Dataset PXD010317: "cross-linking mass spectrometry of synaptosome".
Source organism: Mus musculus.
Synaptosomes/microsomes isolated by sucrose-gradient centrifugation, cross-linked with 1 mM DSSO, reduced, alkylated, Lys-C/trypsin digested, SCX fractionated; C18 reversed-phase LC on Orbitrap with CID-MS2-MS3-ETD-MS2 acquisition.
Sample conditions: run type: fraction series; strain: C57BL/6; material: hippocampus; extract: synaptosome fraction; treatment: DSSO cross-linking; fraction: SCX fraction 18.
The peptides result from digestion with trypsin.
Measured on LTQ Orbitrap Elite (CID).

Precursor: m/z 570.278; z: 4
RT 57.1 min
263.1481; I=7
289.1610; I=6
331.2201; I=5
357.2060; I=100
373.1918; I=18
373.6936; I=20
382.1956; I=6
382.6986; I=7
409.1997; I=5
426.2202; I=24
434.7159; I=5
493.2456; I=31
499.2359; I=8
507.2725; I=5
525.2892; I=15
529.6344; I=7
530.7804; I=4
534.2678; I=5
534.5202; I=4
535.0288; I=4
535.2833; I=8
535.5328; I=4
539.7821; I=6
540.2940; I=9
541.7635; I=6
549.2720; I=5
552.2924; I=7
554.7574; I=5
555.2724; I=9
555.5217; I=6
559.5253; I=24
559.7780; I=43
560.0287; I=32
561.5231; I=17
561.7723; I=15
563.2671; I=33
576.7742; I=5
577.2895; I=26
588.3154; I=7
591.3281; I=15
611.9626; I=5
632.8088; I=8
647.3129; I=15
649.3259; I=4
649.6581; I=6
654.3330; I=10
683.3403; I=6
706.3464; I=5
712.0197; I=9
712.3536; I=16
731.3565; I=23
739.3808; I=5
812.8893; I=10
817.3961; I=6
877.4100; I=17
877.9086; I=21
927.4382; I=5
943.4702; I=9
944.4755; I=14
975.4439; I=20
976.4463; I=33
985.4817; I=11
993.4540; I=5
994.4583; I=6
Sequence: [Carbamyl]-TSTLRHEEQPAPAYEVHNR
Posterior probability: 75%
Alternatives: none found
Annotation:
263.1481; I=7 = y4(2+)
289.1610; I=6 = y2
331.2201; I=5 = unassigned
357.2060; I=100 = unassigned
373.1918; I=18 = unassigned
373.6936; I=20 = unassigned
382.1956; I=6 = unassigned
382.6986; I=7 = unassigned
409.1997; I=5 = y6(2+)
426.2202; I=24 = y3
434.7159; I=5 = b7(2+)
493.2456; I=31 = y8(2+)
499.2359; I=8 = b8(2+)
507.2725; I=5 = unassigned
525.2892; I=15 = y4
529.6344; I=7 = unassigned
530.7804; I=4 = unassigned
534.2678; I=5 = y18(4+)
534.5202; I=4 = y18(4+)+i
535.0288; I=4 = unassigned
535.2833; I=8 = unassigned
535.5328; I=4 = unassigned
539.7821; I=6 = unassigned
540.2940; I=9 = unassigned
541.7635; I=6 = unassigned
549.2720; I=5 = unassigned
552.2924; I=7 = unassigned
554.7574; I=5 = b9-NH3(2+)
555.2724; I=9 = unassigned
555.5217; I=6 = unassigned
559.5253; I=24 = unassigned
559.7780; I=43 = unassigned
560.0287; I=32 = unassigned
561.5231; I=17 = unassigned
561.7723; I=15 = unassigned
563.2671; I=33 = b9(2+)
576.7742; I=5 = unassigned
577.2895; I=26 = y10(2+)
588.3154; I=7 = unassigned
591.3281; I=15 = unassigned
611.9626; I=5 = unassigned
632.8088; I=8 = y11-NH3(2+)
647.3129; I=15 = b11(2+)
649.3259; I=4 = y16(3+)
649.6581; I=6 = y16(3+)+i
654.3330; I=10 = y5
683.3403; I=6 = unassigned
706.3464; I=5 = unassigned
712.0197; I=9 = y18(3+)
712.3536; I=16 = y18(3+)+i
731.3565; I=23 = b13(2+)
739.3808; I=5 = b6
812.8893; I=10 = b14(2+)
817.3961; I=6 = y6
877.4100; I=17 = b15(2+)
877.9086; I=21 = b15(2+)+i
927.4382; I=5 = unassigned
943.4702; I=9 = unassigned
944.4755; I=14 = unassigned
975.4439; I=20 = unassigned
976.4463; I=33 = unassigned
985.4817; I=11 = y8
993.4540; I=5 = unassigned
994.4583; I=6 = unassigned